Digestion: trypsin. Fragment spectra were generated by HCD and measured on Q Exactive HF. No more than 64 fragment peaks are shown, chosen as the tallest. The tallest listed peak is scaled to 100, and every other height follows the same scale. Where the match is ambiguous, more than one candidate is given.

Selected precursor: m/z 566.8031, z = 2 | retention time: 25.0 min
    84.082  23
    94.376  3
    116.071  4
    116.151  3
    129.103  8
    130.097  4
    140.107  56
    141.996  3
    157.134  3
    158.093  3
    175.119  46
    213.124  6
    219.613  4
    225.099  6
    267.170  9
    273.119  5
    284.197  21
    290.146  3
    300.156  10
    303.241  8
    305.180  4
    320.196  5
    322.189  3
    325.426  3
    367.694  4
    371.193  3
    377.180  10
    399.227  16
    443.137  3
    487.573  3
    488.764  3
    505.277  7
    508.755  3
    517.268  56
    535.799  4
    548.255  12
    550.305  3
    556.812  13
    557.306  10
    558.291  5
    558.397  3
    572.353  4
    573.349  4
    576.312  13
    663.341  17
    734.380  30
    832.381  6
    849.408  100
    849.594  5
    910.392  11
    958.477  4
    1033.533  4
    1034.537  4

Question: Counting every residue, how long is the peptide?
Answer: Peptide length = 10 residues.

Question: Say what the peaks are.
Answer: 175.119 [y1 +R], 290.146 [y2 +D], 377.180 [y3 +S], 505.277 [y4 +K], 576.312 [y5 +A], 663.341 [y6 +S], 734.380 [y7 +A], 367.694 [y7^2], 849.408 [y8 +D], 1033.533 [y9 +K[Propionyl]], 517.268 [y9^2], 284.197 [b2 +VK[Propionyl]], 399.227 [b3 +D], 958.477 [b9], 158.093 [y1-NH3], 273.119 [y2-NH3], 832.381 [y8-NH3], 508.755 [y9-NH3^2], 267.170 [b2-NH3], 558.291 [precursor-NH3^2], 300.156 [internal K[Propionyl]D], 371.193 [internal K[Propionyl]DA], 84.082 [K-NH3 immonium], 1034.537 [y9 M+1]

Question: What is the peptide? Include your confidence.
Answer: VK[Propionyl]DASAKSDR (prob. 0.90)

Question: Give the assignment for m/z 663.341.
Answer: What appears at m/z 663.341 is y6, namely the last 6 residues (SAKSDR), charge 1+.